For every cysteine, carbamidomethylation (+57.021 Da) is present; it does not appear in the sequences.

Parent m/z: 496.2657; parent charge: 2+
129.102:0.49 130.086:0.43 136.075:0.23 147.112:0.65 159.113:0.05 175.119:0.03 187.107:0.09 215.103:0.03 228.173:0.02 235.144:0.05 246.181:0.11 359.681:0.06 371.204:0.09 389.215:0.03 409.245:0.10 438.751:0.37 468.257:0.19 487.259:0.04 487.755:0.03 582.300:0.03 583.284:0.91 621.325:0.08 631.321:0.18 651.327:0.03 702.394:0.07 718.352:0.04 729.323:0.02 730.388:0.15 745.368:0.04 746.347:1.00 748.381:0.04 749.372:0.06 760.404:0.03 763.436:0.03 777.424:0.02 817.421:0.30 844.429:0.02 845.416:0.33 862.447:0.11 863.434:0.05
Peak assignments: 746.347 b6+, 583.284 b5+, 147.112 y1+, 129.102 y1-H2O+, 130.086 y1-NH3+, 438.751 y7++, 845.416 b7+, 817.421 a7+, 136.075 imm. Y, 468.257 b4+, 246.181 y2+, 409.245 y3+, 371.204 b3+, 187.107 a2+, 621.325 y5+, 718.352 a6+, 487.259 precursor-H2O++, 215.103 b2+, 760.404 y6-NH3+, 389.215 y6++, 487.755 precursor-NH3++, 729.323 b6-NH3+, 228.173 y2-H2O+, 777.424 y6+
Sequence: N(+0.98)VRPDYVK [very high]
Calculated mass: 990.5134 Da
Mass error: +3.4 ppm
Explained intensity: 85%
Bonds covered: 7 of 7
Measured neutral mass: 990.517 Da

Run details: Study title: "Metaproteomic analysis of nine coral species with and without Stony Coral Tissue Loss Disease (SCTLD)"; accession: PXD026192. Coral skeleton with tissue was lysed in 5% SDS by brushing and tip sonication, then reduced (DTT), alkylated (CAA) and trypsin-digested on micro S-traps; label-free bottom-up LC-MS/MS on an Orbitrap Fusion Lumos. The sample: organism: Pseudodiploria clivosa; material: coral nubbin (tissue with skeleton). The proteins had been digested by trypsin. Mass spectrometer: Orbitrap Fusion Lumos.